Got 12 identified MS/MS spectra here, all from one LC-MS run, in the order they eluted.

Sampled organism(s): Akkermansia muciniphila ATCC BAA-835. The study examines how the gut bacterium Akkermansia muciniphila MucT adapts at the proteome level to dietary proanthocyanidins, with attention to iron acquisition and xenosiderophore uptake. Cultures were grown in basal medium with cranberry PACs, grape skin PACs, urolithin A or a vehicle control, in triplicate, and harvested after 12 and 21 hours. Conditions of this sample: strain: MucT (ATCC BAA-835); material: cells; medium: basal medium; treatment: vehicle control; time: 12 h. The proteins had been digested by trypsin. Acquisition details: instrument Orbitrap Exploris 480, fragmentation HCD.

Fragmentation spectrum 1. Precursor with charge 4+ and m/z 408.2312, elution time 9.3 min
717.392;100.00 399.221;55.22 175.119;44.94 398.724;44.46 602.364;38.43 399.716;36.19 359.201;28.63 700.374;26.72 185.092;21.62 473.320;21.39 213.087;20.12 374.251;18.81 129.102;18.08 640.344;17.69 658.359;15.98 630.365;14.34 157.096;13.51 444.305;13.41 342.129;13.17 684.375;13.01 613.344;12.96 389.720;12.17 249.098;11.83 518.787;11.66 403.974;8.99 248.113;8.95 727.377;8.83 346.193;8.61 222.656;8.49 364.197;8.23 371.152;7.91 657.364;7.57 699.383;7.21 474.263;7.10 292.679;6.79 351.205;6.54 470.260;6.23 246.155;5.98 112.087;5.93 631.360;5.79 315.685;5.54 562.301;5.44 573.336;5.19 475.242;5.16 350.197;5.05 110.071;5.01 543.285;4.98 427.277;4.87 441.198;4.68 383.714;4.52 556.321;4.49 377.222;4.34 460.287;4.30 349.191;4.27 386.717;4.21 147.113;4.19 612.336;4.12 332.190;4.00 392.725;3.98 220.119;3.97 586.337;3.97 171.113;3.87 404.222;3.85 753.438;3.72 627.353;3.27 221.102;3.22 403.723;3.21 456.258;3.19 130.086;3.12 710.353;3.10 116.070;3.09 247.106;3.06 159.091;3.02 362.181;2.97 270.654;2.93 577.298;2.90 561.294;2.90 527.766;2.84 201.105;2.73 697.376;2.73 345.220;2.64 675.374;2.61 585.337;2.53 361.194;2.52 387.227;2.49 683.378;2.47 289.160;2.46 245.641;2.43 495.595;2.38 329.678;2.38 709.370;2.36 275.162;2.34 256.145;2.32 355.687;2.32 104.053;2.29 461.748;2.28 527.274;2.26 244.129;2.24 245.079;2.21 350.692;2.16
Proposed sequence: QHLKSPWGHVKGQK
Probability correct: 0.90
Chemical formula: C74H116N24O18
Precursor mass error: +3.5 ppm
Protein: Large ribosomal subunit protein uL2 (rplB, B2UMT7)
Fragment assignments:
imm. H 110.071
y1-H2O 129.102
y1-NH3 130.086
y1 147.113
imm. W 159.091
b4-NH3^2 245.641
b2-H2O 248.113
b2-NH3 249.098
b5-NH3^2 289.160
y3 332.190
b6^2 346.193
b3-H2O 361.194
b3-NH3 362.181
y7^2 377.222
precursor-H2O^4 403.723
precursor-NH3^4 403.974
precursor-NH3^4+i 404.222
y4 460.287
y8-NH3^2 461.748
y8^2 470.260
y9^2 518.787
b9-H2O^2 527.274
b9-NH3^2 527.766
y10^2 562.301
y7 753.438

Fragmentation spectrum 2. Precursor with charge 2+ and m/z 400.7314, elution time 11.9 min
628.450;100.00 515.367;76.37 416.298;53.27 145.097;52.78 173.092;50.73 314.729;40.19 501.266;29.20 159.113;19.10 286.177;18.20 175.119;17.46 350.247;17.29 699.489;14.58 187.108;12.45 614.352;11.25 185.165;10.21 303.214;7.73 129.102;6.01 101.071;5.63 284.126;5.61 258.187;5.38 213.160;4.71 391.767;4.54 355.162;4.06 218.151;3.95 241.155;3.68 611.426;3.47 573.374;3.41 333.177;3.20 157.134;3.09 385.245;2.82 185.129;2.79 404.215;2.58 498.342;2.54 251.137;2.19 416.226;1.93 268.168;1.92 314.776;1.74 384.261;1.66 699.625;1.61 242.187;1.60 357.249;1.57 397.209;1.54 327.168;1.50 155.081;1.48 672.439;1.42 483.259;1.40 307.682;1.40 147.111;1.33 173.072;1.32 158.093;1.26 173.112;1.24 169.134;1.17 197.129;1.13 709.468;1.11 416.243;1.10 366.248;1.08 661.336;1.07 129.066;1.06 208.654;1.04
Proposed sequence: SVIPADAK
Probability correct: 0.90
Chemical formula: C35H61N9O12
Precursor mass error: +5.3 ppm
Protein: Transcriptional regulator, DeoR family (Amuc_0468, B2UNT6)
Fragment assignments:
y1-H2O 129.102
y1 147.111
a2 159.113
b2 187.108
y2 218.151
y5^2 251.137
y6^2 307.682
y3 333.177
y4 404.215
y5-H2O 483.259
y5 501.266
y6 614.352

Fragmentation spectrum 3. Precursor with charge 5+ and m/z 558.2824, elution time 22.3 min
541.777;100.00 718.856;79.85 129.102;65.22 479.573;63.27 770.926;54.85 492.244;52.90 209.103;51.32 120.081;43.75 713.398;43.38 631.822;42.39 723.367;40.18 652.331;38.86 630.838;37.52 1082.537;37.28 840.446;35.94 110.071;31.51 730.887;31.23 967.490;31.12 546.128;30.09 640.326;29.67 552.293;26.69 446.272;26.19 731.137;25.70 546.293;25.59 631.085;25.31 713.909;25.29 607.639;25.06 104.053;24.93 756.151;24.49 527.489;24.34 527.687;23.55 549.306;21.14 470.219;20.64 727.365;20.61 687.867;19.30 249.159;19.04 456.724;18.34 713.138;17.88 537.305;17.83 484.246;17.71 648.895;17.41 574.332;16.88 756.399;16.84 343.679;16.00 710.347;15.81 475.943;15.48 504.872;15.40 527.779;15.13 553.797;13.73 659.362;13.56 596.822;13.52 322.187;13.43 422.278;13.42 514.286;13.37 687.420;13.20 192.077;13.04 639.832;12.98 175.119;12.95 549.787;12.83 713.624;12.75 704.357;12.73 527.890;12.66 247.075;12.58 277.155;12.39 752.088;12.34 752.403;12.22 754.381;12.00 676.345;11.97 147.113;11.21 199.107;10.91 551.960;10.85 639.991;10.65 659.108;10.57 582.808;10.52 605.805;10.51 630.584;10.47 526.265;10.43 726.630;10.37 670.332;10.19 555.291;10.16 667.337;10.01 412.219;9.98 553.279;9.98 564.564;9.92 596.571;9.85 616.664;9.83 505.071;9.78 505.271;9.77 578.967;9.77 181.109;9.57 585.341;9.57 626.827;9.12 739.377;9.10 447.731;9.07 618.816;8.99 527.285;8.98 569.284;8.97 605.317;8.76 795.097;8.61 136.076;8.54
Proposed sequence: STKDIETHAVPTAPEKDPFADDFKK
Probability correct: 0.99
Chemical formula: C124H191N31O42
Precursor mass error: -0.2 ppm
Protein: Uncharacterized protein (Amuc_1385, B2UKT6)
Fragment assignments:
imm. H 110.071
imm. F 120.081
y1-H2O 129.102
y1 147.113
y3 422.278
b8^2 456.724
y12^3 479.573
y8^2 484.246
b9^2 492.244
b5-H2O 527.285
y4 537.305
b10^2 541.777
y15^3 569.284
y10^2 605.805
b17^3 607.639
b12-H2O^2 631.822
b18^3 639.991
y5 652.331
b13-H2O^2 667.337
y11^2 670.332
b13^2 676.345
y12-NH3^2 710.347
y12^2 718.856
y6 723.367
y13^2 754.381
y8 967.490
b10 1082.537

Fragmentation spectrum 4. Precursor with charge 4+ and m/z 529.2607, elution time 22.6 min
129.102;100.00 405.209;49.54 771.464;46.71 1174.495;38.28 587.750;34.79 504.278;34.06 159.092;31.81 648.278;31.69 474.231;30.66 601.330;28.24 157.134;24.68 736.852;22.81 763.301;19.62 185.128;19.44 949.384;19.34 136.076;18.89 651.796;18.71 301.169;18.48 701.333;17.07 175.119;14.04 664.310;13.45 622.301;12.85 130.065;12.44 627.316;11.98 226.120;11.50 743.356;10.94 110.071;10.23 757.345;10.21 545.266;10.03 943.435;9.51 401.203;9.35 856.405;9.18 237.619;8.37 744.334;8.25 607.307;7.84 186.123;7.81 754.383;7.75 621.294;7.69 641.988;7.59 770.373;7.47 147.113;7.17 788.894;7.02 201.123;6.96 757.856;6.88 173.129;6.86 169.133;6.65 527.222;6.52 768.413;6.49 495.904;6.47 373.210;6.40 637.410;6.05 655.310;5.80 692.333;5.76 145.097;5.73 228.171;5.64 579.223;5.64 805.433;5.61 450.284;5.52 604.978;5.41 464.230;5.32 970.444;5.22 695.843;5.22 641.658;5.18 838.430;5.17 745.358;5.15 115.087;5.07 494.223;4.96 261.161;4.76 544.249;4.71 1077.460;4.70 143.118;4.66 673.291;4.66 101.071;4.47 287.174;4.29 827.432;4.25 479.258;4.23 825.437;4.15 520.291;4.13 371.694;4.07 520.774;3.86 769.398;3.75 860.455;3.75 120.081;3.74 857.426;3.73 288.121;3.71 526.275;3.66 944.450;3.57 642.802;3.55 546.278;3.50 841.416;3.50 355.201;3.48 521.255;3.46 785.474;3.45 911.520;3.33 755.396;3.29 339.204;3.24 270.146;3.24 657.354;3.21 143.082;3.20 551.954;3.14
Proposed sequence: YSKDLYAEKGGDWPVTER
Probability correct: 0.99
Chemical formula: C95H140N24O31
Precursor mass error: +1.0 ppm
Protein: PpiC-type peptidyl-prolyl cis-trans isomerase (Amuc_0289, B2UMS5)
Fragment assignments:
imm. Y 136.076
imm. W 159.092
y1 175.119
y5^2 301.169
y3 405.209
b4 494.223
y4 504.278
y5 601.330
b5 607.307
b12-H2O^2 655.310
b12^2 664.310
y13-H2O^2 745.358
b13^2 757.345
y6-H2O 769.398
b6 770.373
b7 841.416
b8 970.444
Apparently also in the isolation window: LAVKPQWDCAPSRD, charge 3, m/z 529.27; its peaks: b2 185.128, y4 474.231, y5 545.266, y6 648.278, y7 763.301, y8 949.384, y10 1174.495

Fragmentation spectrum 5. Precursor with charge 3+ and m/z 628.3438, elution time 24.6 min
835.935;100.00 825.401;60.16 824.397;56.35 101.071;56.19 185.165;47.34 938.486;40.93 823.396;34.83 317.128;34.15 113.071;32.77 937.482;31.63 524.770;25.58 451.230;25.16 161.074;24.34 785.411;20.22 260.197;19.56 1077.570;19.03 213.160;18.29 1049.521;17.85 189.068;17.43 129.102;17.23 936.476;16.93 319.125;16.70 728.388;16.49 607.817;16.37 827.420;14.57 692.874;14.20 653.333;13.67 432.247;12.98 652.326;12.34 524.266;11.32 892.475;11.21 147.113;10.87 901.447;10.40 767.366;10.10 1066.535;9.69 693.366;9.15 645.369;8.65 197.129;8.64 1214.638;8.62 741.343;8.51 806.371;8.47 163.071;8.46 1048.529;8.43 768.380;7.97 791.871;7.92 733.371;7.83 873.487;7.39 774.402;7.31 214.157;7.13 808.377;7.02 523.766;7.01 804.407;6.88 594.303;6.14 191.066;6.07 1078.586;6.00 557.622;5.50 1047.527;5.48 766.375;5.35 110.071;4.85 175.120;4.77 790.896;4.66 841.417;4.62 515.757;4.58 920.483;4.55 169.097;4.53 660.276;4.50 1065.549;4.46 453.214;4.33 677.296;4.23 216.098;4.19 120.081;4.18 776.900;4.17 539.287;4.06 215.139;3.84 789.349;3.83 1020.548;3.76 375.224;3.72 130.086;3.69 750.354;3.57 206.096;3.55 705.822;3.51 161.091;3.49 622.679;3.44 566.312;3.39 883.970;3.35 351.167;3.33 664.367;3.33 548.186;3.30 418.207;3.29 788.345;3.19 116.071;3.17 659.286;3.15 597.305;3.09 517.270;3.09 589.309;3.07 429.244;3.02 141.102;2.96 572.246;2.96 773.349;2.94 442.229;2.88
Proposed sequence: VITNAGLHGFVEKVNER
Probability correct: 0.99
Chemical formula: C83H135N25O25
Precursor mass error: +1.8 ppm
Protein: Sec translocon accessory complex subunit YajC (Amuc_0275, B2UMR1)
Fragment assignments:
imm. H 110.071
imm. F 120.081
y1 175.120
a2 185.165
b2 213.160
y3 418.207
b9^2 432.247
y4 517.270
y9^2 539.287
y15^3 557.622
y10^2 607.817
y5 645.369
y11^2 664.367
y12^2 692.874
y13^2 728.388
y6 774.402
y14-NH3^2 776.900
y14^2 785.411
y15-NH3^2 827.420
y15^2 835.935
y7 873.487
y16-NH3^2 883.970
y16^2 892.475
y8 1020.548
y9 1077.570
y10 1214.638
Apparently also in the isolation window: GMQLGNGYGDLK, charge 2, m/z 626.80; its peaks: y1 147.113, b2 189.068, y2 260.197, b3 317.128, y3 375.224, y6 652.326, y7 766.375, y8 823.396, y9 936.476

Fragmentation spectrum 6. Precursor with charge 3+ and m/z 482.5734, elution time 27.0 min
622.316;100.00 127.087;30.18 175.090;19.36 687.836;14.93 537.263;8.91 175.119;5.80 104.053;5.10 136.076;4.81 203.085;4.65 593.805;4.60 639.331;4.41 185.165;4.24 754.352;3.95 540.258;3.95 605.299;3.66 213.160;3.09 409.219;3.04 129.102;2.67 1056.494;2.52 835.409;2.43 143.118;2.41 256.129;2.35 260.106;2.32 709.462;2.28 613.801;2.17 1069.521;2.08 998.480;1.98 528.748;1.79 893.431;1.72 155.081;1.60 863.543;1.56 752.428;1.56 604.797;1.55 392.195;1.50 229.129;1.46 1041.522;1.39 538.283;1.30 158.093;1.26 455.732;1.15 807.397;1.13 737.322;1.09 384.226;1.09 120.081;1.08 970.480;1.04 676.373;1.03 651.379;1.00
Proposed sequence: AMGLYRDVMYAR
Probability correct: 0.99
Chemical formula: C63H100N18O17S2
Precursor mass error: +2.0 ppm
Protein: Uncharacterized protein (Amuc_0231, B2UMC5)
Fragment assignments:
imm. M 104.053
imm. Y 136.076
y1-NH3 158.093
a2 175.090
y1 175.119
b2 203.085
y2-NH3 229.129
b3 260.106
y3-NH3 392.195
y3 409.219
y7^2 455.732
y8-NH3^2 528.748
y8^2 537.263
y4 540.258
y9^2 593.805
y10-NH3^2 613.801
y10^2 622.316
y5 639.331
y11^2 687.836
y6-NH3 737.322
y6 754.352
y7-NH3 893.431
y8-NH3 1056.494

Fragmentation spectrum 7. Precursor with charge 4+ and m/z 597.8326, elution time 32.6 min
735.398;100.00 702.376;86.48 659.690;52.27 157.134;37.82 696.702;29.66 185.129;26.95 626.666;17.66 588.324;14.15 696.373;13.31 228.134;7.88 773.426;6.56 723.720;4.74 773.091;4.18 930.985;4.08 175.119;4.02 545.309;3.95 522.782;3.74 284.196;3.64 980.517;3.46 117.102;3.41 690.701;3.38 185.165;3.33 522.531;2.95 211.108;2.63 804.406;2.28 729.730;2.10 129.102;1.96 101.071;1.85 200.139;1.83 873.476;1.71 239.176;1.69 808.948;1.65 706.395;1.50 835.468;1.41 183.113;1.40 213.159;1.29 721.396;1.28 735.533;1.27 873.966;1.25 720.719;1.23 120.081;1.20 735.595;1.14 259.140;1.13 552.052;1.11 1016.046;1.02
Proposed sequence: ALVQVDEASRSQLREFGLLTR
Probability correct: 0.90
Chemical formula: C103H174N32O33
Precursor mass error: +3.8 ppm
Protein: Small ribosomal subunit protein uS9 (rpsI, B2URH5)
Fragment assignments:
imm. Q 101.071
imm. F 120.081
a2 157.134
y1 175.119
b2 185.129
int(LV-CO) 185.165
int(VQ-CO) 200.139
int(LV) 213.159
int(VQ) 228.134
y2-NH3 259.140
b3 284.196
y14^3 545.309
y15^3 588.324
y16^3 626.666
y17^3 659.690
y18^3 702.376
y19^3 735.398
y20^3 773.091
y13-NH3^2 773.426
y14-NH3^2 808.948
y7 835.468
y15-NH3^2 873.476
y16-NH3^2 930.985
y17-NH3^2 980.517

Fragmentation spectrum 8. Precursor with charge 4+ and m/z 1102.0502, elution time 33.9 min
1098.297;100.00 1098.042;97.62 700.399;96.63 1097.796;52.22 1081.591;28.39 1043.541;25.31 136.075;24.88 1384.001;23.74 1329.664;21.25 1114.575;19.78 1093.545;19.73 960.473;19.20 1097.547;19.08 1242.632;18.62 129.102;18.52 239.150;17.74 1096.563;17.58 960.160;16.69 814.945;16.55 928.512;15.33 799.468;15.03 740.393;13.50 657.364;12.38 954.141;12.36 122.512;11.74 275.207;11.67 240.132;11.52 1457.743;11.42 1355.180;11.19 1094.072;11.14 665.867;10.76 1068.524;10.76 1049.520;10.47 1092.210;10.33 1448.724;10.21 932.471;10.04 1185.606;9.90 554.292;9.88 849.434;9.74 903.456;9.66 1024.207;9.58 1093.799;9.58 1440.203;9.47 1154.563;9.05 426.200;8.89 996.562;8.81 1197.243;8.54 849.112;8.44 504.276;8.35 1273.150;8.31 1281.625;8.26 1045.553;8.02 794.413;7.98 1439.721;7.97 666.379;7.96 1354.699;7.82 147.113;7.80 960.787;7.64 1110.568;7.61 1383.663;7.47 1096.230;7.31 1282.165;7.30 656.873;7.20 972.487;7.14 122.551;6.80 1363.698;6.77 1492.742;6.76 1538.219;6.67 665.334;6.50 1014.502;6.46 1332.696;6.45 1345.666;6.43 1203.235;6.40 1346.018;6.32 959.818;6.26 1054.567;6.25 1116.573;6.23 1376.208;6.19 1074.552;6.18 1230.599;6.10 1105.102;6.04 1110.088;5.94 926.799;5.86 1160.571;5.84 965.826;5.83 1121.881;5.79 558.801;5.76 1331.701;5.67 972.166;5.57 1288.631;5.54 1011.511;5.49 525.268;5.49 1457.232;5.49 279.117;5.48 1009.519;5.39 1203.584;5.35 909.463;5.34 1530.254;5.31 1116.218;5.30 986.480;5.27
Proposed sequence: QKDGITATFRIVPVSGVEHAEYYYSTYSGAADEVPVNDKK
Probability correct: 0.90
Chemical formula: C197H298N50O65
Precursor mass error: +3.8 ppm
Protein: Carbamoyl phosphate synthase large chain (carB, B2UPH5)
Fragment assignments:
y1-H2O 129.102
imm. Y 136.075
y1 147.113
b2-H2O 239.150
b2-NH3 240.132
y2 275.207
int(PVND) 426.200
y4 504.276
b5-NH3 525.268
int(PVNDK) 554.292
b12-H2O^2 656.873
b12-NH3^2 657.364
y13^2 665.334
y6 700.399
y7 799.468
y8 928.512
y9 1043.541
b20-NH3^2 1045.553
y10-H2O 1096.563
precursor-H2O^4 1097.547
precursor-NH3^4 1097.796
precursor-NH3^4+i 1098.042
precursor-NH3^4+2i 1098.297
b21-NH3^2 1110.088
y10 1114.575
y11 1185.606
y12 1242.632
b23-NH3^2 1273.150
y35^3 1288.631
y13 1329.664
y38^3 1383.663
y38^3+i 1384.001
b26-NH3^2 1448.724
b26^2 1457.232
b26^2+i 1457.743
y14 1492.742
b27-NH3^2 1530.254
y28^2 1538.219

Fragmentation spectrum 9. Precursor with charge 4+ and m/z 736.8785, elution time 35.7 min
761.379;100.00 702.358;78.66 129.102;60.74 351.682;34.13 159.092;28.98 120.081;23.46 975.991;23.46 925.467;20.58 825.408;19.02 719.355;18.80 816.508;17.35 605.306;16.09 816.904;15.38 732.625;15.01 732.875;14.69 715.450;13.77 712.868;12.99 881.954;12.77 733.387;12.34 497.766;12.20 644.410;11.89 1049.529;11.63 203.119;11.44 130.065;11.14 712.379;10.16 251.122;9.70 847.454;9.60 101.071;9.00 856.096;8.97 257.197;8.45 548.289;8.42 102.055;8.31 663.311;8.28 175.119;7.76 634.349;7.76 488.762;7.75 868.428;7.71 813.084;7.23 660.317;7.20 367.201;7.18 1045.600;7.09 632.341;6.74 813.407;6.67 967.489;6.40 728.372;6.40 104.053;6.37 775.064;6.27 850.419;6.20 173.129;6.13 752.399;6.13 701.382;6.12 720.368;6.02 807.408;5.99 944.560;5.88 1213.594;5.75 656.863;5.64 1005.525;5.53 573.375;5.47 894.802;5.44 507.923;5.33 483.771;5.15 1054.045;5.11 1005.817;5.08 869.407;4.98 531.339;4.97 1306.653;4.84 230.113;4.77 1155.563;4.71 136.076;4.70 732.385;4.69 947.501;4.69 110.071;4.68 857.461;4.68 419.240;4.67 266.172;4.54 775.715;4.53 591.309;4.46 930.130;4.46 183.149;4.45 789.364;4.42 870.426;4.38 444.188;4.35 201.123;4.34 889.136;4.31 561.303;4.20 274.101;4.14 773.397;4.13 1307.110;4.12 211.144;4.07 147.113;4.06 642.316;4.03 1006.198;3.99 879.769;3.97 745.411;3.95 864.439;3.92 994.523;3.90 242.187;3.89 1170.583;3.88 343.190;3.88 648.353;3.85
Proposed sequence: WRFTQKFTSLQPVMQFADSDSLRR
Probability correct: 0.99
Chemical formula: C132H202N38O37S
Precursor mass error: +1.2 ppm
Protein: oligopeptidase A (Amuc_2167, B2UPU6)
Fragment assignments:
imm. Q 101.071
imm. M 104.053
imm. F 120.081
imm. W 159.092
int(SL-CO) 173.129
y1 175.119
int(SL) 201.123
int(TQ) 230.113
y4^2 266.172
int(ADS) 274.101
b2 343.190
y6^2 367.201
b7-H2O^2 488.762
b7^2 497.766
y13^3 507.923
y4 531.339
b8^2 548.289
b4 591.309
b10^2 648.353
y11^2 663.311
b11^2 712.379
b5 719.355
precursor-H2O^4 732.385
precursor-NH3^4 732.625
precursor-NH3^4+i 732.875
y6 733.387
b12-NH3^2 752.399
y13^2 761.379
y14-NH3^2 816.904
y14^2 825.408
b6 847.454
y15^2 881.954
y16^2 925.467
y17-NH3^2 967.489
y17^2 975.991
b7 994.523
y18^2 1049.529

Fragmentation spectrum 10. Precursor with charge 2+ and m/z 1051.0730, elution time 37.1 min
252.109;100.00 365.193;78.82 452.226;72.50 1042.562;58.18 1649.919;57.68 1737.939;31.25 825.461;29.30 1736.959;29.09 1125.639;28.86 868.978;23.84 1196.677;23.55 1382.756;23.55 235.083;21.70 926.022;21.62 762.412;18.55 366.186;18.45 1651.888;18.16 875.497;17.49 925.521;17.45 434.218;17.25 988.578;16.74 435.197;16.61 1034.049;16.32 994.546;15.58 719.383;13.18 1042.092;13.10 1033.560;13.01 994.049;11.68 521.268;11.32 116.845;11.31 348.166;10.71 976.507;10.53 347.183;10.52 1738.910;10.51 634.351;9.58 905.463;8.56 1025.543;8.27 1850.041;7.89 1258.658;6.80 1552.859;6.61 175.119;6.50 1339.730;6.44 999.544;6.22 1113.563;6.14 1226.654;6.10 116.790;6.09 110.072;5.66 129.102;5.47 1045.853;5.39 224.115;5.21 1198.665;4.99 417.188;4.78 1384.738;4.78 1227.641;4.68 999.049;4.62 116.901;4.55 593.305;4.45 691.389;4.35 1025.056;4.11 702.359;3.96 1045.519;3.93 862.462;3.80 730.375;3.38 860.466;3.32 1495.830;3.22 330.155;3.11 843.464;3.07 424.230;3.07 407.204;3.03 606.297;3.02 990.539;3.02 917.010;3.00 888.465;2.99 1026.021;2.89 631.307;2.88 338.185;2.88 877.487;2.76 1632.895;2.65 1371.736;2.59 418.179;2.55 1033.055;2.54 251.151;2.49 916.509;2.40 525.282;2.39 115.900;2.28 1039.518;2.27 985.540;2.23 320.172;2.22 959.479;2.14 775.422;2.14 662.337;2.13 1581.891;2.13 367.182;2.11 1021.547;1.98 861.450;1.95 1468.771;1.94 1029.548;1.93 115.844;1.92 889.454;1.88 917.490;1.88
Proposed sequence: NHLSPGLWAHLIQLSGTTR
Probability correct: 0.99
Chemical formula: C94H149N29O26
Precursor mass error: +4.1 ppm
Protein: Uncharacterized protein (Amuc_1704, B2UMG6)
Fragment assignments:
imm. H 110.072
y1 175.119
a2 224.115
b2-NH3 235.083
int(HL) 251.151
b2 252.109
int(HLS-H2O) 320.172
int(HLS) 338.185
b3-H2O 347.183
b3-NH3 348.166
b3 365.193
a4 424.230
b4-H2O 434.218
b4-NH3 435.197
b4 452.226
y5 521.268
int(PGLWA) 525.282
b6 606.297
y6 634.351
int(PGLWAH) 662.337
a7 691.389
b7-NH3 702.359
b7 719.383
y7 762.412
y15^2 825.461
y16-NH3^2 860.466
y16^2 868.978
y8 875.497
b8 905.463
y17-H2O^2 916.509
y17-NH3^2 917.010
y17^2 925.521
y17^2+i 926.022
b9-NH3 959.479
b9 976.507
y18-NH3^2 985.540
y9 988.578
y18^2 994.049
y18^2+i 994.546
precursor-NH3^2 1042.562
b10 1113.563
y10 1125.639
y11 1196.677
b11 1226.654
b12 1339.730
y12 1382.756
y13 1495.830
y14 1552.859
y15-NH3 1632.895
y15 1649.919
y16 1736.959
y17 1850.041

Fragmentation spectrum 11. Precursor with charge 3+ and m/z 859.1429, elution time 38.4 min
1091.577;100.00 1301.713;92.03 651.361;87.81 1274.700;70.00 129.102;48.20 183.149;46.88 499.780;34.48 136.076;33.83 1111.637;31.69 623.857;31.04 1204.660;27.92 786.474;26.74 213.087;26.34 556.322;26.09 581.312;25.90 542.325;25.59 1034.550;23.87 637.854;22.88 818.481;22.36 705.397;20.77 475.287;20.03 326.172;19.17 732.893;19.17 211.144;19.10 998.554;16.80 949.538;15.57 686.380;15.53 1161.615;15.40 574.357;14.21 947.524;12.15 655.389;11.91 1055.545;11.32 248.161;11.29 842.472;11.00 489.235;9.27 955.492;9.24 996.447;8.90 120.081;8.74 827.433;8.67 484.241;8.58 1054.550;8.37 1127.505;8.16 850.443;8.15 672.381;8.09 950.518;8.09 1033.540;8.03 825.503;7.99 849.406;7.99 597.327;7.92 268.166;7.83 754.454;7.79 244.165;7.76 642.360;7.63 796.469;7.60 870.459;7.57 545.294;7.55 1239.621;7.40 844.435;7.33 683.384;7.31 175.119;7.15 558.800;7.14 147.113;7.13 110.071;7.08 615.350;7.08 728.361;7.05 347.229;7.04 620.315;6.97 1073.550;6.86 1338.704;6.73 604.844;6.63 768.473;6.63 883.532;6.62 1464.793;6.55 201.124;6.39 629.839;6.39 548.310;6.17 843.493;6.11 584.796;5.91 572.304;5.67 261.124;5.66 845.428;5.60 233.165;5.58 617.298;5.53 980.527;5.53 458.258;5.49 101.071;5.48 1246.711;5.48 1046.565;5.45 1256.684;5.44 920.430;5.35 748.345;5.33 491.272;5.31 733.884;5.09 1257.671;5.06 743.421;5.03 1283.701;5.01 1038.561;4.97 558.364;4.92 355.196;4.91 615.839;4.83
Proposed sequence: KITSKDIPDIYPIGSEIMVQVTK
Probability correct: 0.99
Chemical formula: C116H195N27O36S
Precursor mass error: +3.5 ppm
Protein: Ribonuclease G (Amuc_0541, B2UP09)
Fragment assignments:
imm. Q 101.071
y1-H2O 129.102
imm. Y 136.076
y1 147.113
int(IP-CO) 183.149
int(VT) 201.124
int(IP) 211.144
int(PD) 213.087
y2 248.161
int(YP) 261.124
int(PIG) 268.166
int(DIP) 326.172
y3 347.229
int(PIGS) 355.196
y4-NH3 458.258
y4 475.287
int(PIGSE) 484.241
int(PDIY) 489.235
b9^2 499.780
b10^2 556.322
b5 558.364
y5 574.357
int(PIGSEI) 597.327
b11^2 637.854
y12-H2O^2 642.360
y12^2 651.361
b12^2 686.380
y6 705.397
y13^2 732.893
b7 786.474
y7 818.481
b16-H2O^2 870.459
b8 883.532
y8 947.524
b9 998.554
y9 1034.550
y10 1091.577
b10 1111.637
y11 1204.660
a11 1246.711
b11-H2O 1256.684
b11-NH3 1257.671
b11 1274.700
y12-H2O 1283.701
y12 1301.713

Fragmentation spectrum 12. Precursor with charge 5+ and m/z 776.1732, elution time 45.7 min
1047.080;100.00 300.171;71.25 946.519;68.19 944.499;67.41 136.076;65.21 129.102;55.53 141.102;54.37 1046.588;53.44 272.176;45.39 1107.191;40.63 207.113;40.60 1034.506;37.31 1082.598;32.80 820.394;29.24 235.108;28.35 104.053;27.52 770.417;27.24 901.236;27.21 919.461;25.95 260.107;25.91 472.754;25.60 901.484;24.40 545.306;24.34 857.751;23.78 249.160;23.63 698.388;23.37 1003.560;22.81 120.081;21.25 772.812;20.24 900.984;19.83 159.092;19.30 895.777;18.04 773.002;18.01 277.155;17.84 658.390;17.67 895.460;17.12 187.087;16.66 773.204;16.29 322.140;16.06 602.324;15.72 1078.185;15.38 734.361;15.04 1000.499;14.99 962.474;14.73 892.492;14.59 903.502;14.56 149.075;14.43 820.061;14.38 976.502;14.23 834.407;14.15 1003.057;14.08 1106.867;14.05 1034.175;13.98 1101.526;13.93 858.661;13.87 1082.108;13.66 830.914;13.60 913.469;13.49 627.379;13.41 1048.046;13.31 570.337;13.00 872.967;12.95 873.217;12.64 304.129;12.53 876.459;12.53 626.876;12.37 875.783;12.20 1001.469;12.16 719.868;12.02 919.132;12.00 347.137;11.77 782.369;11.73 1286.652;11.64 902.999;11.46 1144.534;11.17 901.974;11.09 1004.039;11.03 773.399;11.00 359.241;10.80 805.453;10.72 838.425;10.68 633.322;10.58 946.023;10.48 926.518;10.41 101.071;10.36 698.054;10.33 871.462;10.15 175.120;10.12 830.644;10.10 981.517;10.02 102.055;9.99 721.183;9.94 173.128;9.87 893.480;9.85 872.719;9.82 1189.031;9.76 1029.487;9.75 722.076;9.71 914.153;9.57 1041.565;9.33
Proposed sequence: LWMQSMTDEAILNAWHGMRSEADMKPLTNAAVCR
Probability correct: 0.90
Chemical formula: C165H262N48O50S5
Precursor mass error: +6.7 ppm
Protein: DNA topoisomerase (Amuc_0898, B2UQJ6)
Fragment assignments:
imm. Q 101.071
imm. E 102.055
imm. M 104.053
imm. W 159.092
y1 175.120
a2 272.176
b2 300.171
y9^2 472.754
y11^2 602.324
y6 633.322
y7 734.361
y22^3 820.061
y22^3+i 820.394
y23^3 857.751
y24^3 895.460
y25^3 919.132
y25^3+i 919.461
y9 944.499
y27^3 1000.499
y28^3 1034.175
y28^3+i 1034.506
y30^3 1106.867